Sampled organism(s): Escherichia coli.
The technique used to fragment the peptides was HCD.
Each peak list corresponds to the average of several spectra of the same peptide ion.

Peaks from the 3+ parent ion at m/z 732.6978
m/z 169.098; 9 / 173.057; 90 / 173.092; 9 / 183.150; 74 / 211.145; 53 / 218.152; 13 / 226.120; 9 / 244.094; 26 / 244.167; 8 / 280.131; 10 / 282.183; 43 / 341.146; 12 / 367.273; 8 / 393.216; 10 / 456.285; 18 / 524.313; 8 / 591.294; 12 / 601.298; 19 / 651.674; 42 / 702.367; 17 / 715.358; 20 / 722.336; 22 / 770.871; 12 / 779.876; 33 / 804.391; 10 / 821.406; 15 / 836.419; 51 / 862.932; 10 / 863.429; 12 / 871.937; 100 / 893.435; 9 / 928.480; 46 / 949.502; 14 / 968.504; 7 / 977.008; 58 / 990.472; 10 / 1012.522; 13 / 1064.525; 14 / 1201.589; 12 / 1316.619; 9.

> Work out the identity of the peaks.
y2 +AK at 218.152; y5 +NMQ at 591.294; y6 +M at 722.336; y7 +V at 821.406; y8 +K at 949.502; y9 +D at 1064.525; y10 +H at 1201.589; y10++ at 601.298; y11 +D at 1316.619; y12++ +L at 715.358; y13++ +E at 779.876; y14++ +I at 836.419; y15++ +A at 871.937; y16++ +L at 928.480; y17++ +P at 977.008; y17+++ at 651.674; y18++ +A at 1012.522; b1 +[Carbamyl]-E at 173.057; b2 +A at 244.094; b3 +P at 341.146; y13-H2O++ at 770.871; y15-H2O++ at 862.932; y15-NH3++ at 863.429; AP internal at 169.098; PL-CO internal at 183.150; PL internal at 211.145; APL internal at 282.183; PLAIE internal at 524.313

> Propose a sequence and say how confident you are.
[Carbamyl]-EAPLAIELDHDKVMNMQAK [firm]